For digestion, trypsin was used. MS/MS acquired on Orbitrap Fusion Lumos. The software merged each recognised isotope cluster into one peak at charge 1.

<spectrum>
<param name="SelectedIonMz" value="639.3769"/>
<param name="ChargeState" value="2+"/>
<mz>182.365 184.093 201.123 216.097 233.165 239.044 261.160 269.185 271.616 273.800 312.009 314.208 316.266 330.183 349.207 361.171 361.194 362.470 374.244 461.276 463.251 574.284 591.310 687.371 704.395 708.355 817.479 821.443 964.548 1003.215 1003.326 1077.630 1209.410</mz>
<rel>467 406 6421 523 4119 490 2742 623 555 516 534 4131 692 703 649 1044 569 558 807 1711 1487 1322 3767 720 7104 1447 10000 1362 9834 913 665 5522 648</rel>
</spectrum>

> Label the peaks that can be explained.
201.123 = b2, 216.097 = internal NT, 233.165 = internal LF-CO, 261.160 = internal LF, 314.208 = b3, 349.207 = y3, 374.244 = internal ILF, 461.276 = b4, 463.251 = y4, 574.284 = y5-NH3, 591.310 = y5, 687.371 = y6-NH3, 704.395 = y6, 817.479 = y7, 964.548 = y8, 1077.630 = y9

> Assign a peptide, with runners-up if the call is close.
SILFIIQNTTK
P(correct): 99%
Other possibilities: none close

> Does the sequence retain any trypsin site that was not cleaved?
No, none.

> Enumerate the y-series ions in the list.
y3, y4, y5, y6, y7, y8 and y9.